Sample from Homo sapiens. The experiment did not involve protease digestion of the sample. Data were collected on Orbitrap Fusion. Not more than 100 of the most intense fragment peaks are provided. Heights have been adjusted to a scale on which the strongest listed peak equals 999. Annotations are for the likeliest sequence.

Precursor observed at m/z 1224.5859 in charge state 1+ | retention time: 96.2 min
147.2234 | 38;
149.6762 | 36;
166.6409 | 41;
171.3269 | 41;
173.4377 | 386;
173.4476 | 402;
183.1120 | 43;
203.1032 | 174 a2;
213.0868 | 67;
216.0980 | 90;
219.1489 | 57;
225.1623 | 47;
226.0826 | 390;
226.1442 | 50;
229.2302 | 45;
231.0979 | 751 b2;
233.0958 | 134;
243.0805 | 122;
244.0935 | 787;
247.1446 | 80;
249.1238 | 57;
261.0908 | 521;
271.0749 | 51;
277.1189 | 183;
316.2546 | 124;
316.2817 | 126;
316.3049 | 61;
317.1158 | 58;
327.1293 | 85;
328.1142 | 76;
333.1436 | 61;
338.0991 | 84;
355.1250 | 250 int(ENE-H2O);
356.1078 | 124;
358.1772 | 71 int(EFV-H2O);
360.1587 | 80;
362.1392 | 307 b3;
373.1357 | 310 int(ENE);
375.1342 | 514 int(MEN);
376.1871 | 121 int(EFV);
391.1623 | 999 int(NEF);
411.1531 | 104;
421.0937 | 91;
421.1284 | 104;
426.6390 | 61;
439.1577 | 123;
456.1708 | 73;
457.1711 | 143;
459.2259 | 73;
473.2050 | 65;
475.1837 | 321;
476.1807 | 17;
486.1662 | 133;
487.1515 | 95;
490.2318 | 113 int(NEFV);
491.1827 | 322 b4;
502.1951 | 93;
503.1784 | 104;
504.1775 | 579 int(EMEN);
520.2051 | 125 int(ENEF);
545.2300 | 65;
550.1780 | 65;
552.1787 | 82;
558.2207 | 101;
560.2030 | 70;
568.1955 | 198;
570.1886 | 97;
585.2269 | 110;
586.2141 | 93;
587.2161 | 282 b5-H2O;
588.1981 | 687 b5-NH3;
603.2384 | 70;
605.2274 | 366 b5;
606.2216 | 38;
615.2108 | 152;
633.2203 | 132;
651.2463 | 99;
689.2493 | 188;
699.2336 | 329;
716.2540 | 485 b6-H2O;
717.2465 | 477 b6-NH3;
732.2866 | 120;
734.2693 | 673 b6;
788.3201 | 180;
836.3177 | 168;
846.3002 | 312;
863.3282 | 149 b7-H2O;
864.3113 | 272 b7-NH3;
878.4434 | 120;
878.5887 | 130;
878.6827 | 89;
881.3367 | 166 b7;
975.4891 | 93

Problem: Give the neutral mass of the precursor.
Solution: The expression (m/z − 1.00728) × 1 evaluates to 1223.579 Da.

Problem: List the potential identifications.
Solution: TEMENEFVLI - confident, 99%

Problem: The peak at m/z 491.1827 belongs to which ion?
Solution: The ion at m/z 491.1827 is b4, corresponding to the first 4 residues (TEME), charge 1+.

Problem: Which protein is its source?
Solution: Keratin, type II cytoskeletal 8 (KRT8, P05787), residues 187 to 196.

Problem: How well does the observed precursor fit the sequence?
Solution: Using the theoretical m/z of 1224.5817, one obtains an error of +3.5 ppm.